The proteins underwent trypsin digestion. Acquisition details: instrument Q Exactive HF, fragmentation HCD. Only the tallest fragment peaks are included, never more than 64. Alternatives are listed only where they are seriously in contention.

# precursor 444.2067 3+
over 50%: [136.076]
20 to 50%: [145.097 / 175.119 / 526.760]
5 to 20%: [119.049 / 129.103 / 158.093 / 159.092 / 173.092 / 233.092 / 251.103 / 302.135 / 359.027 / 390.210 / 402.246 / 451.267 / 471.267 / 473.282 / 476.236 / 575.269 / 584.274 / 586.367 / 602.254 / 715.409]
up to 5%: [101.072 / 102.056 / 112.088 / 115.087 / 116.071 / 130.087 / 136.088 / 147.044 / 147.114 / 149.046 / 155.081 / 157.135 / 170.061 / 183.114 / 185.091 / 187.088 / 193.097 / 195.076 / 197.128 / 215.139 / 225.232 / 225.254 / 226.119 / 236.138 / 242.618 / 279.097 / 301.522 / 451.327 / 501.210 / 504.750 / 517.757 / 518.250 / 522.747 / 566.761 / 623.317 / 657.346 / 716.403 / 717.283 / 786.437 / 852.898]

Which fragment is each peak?
y1 at 175.119, y3 at 451.267, y5 at 623.317, y6^2 at 390.210, y8^2 at 476.236, y9^2 at 526.760, y10^2 at 584.274, b2 at 279.097, y1-NH3 at 158.093, y9-H2O^2 at 517.757, y9-NH3^2 at 518.250, y10-H2O^2 at 575.269, a2 at 251.103, imm R-NH3 at 112.088, imm Y at 136.076

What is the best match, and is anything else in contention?
YDTGDRGDYLR, 99%